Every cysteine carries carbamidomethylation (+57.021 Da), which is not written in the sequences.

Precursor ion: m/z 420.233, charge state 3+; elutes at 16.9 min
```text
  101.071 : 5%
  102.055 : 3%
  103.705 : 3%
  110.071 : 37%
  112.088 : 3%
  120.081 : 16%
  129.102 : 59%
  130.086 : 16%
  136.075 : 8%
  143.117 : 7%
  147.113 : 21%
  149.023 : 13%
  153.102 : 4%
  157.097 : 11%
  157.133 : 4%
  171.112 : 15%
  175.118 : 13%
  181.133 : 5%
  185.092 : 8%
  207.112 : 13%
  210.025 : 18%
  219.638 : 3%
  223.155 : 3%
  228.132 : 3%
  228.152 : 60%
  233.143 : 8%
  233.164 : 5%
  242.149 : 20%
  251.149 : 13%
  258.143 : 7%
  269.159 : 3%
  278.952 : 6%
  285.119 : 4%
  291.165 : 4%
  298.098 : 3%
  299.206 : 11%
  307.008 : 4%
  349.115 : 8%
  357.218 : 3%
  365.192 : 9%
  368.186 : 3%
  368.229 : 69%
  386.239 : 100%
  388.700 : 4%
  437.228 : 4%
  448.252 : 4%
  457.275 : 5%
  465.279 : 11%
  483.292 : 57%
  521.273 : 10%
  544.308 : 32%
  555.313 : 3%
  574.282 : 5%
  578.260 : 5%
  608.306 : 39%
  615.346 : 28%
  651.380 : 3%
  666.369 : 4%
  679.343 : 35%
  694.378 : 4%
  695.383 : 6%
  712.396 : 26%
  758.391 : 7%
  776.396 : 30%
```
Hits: {"KAVSPPASNM(ox)LK": "firm, 99%"}
Mods: oxidation on M10
Calculated monoisotopic mass: 1257.6751 Da
Share of listed intensity explained: 68%
Cleavages seen: 7 of 11
From protein: Cysteine-rich secretory protein 2 (CRISP2, P16562)
Organism: Homo sapiens
Observed mass: 1257.677 Da
Matched peaks:
  147.113 y1
  521.273 y4
  608.306 y5
  679.343 y6
  776.396 y7
  388.700 y7 2+
  437.228 y8 2+
  299.206 b3
  386.239 b4
  483.292 b5
  242.149 b5 2+
  651.380 b7
  129.102 y1-H2O
  130.086 y1-NH3
  457.275 y4-CH4SO
  544.308 y5-CH4SO
  615.346 y6-CH4SO
  712.396 y7-CH4SO
  758.391 y7-H2O
  368.229 b4-H2O
  465.279 b5-H2O
  233.143 b5-H2O 2+
  143.117 int. AV-CO
  157.097 int. SP-CO
  171.112 int. AV
  185.092 int. SP
  258.143 int. AVS
  349.115 int. SNM(ox)

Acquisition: The biological source of the sample is Homo sapiens. Protein digestion was performed with trypsin. Precursors were fragmented using HCD.